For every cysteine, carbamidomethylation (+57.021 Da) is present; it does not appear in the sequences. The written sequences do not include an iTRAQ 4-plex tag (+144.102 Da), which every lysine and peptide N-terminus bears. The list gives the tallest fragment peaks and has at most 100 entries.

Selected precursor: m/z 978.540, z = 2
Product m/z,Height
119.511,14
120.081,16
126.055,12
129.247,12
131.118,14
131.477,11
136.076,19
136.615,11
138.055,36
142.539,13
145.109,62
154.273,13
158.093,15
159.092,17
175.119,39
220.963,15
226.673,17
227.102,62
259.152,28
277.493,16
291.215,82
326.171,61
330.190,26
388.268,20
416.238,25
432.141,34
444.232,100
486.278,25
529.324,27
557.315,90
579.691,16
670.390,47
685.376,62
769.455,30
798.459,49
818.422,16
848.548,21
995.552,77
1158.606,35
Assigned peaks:
ion	m/z
imm(Y)	136.08
whole tag	145.11
y1-17	158.09
y1	175.12
internal-PE	227.10
internal-PEV	326.17
b2	330.19
a3	416.24
b3	444.23
a4	529.32
b4	557.32
y6	670.39
b5	685.38
y7	769.46
b6	798.46
y9	995.55
y10	1158.61
Sequence: GQNIQLYPEVPEVLGR
Assignment confidence: 0.99
Other candidates: none in contention
Elemental formula: C85[13C]3H142N23[15N]O26
Monoisotopic mass: 1955.0598 Da
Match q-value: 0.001
Source protein: Magnesium-dependent phosphatase 1 (Mdp1, Q9D967)
Position in protein: 42-57
Neutral mass: 1955.065 Da
Order taken from the database: G1-Q2, P8-E9, P11-G15

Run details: Organism(s): Mus musculus. Recorded for this sample: material: sperm; itraq mix: Cmtm4 knockout and wild type. Protein digestion was performed with trypsin. Spectrometer: Q Exactive.